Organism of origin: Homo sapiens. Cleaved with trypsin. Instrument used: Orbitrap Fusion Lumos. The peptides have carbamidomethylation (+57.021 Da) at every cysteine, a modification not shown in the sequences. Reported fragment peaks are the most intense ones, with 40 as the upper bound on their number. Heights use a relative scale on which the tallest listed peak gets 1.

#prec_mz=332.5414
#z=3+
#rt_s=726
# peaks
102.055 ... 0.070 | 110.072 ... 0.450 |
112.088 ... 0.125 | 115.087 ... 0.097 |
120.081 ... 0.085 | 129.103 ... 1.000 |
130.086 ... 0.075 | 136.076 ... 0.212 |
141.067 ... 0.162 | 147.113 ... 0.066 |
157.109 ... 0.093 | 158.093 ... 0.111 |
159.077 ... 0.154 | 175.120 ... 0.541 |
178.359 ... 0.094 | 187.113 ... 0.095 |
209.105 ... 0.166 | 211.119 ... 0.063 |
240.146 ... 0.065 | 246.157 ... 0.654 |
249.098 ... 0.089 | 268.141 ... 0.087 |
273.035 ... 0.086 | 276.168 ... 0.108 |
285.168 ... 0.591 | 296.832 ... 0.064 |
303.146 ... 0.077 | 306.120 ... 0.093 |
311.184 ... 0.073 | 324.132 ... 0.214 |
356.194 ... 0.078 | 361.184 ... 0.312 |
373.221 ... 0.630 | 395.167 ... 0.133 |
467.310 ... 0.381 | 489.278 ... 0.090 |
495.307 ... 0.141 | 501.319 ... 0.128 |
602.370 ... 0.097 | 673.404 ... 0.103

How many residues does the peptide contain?
8 residues.

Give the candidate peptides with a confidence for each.
#1 RQPLKPTR	almost certain

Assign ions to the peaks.
175.120: y_1
276.168: y_2
373.221: y_3
187.113: y_3(2+)
501.319: y_4
285.168: b_2
495.307: b_4
157.109: y_1-H2O
158.093: y_1-NH3
356.194: y_3-NH3
268.141: b_2-NH3
467.310: a_4
112.088: R-NH3 immonium
Likely co-fragmented peptide: GEHALKDAR [z=3] - y_2 246.157, b_3 324.132, y_3 361.184, b_4 395.167, y_4 489.278, y_6 673.404